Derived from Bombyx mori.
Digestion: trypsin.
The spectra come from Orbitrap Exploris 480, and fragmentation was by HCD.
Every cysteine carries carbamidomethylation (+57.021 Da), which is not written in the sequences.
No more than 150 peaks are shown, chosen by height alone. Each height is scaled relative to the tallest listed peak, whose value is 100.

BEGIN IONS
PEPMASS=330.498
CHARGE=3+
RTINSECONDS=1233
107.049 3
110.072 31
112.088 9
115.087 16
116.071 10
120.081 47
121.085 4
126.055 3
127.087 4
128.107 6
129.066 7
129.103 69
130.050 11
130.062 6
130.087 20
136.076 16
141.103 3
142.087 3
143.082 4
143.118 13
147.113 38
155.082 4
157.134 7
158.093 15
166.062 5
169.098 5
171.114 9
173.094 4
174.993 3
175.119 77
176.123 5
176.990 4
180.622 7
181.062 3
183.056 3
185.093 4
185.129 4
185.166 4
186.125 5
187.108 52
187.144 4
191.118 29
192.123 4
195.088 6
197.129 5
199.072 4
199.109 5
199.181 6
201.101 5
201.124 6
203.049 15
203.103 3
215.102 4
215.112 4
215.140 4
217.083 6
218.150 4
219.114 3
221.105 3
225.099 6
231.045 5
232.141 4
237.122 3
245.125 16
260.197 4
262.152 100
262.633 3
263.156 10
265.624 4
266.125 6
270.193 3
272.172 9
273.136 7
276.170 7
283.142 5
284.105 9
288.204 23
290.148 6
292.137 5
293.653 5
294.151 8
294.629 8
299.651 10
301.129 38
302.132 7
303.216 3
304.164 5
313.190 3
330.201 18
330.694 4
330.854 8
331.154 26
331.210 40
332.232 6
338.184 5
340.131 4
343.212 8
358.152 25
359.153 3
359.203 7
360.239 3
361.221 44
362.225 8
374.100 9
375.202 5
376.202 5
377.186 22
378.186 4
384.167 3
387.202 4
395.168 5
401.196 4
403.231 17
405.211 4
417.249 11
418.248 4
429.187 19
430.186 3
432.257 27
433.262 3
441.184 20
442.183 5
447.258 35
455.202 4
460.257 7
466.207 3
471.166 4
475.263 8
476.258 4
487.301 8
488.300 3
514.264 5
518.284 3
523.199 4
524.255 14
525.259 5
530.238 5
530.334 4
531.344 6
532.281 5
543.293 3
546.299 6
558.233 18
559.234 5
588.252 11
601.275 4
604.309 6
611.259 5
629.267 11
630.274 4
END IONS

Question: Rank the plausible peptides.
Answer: YHGAEAVSR - 99%

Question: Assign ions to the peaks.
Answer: 175.119 is y1 +R | 262.152 is y2 +S | 361.221 is y3 +V | 432.257 is y4 +A | 301.129 is b2 +YH | 358.152 is b3 +G | 429.187 is b4 +A | 558.233 is b5 +E | 629.267 is b6 +A | 158.093 is y1-17 | 245.125 is y2-17 | 343.212 is y3-18 | 543.293 is y5-18 | 611.259 is b6-18 | 273.136 is a2 | 401.196 is a4 | 530.238 is a5 | 601.275 is a6 | 266.125 is internal HGA | 395.168 is internal HGAE | 110.072 is immonium H | 112.088 is immonium R-17 | 136.076 is immonium Y | 176.123 is y1 M+1 | 263.156 is y2 M+1 | 302.132 is b2 M+1 | 359.153 is b3 M+1 | 362.225 is y3 M+1 | 430.186 is b4 M+1 | 433.262 is y4 M+1 | 559.234 is b5 M+1 | 630.274 is b6 M+1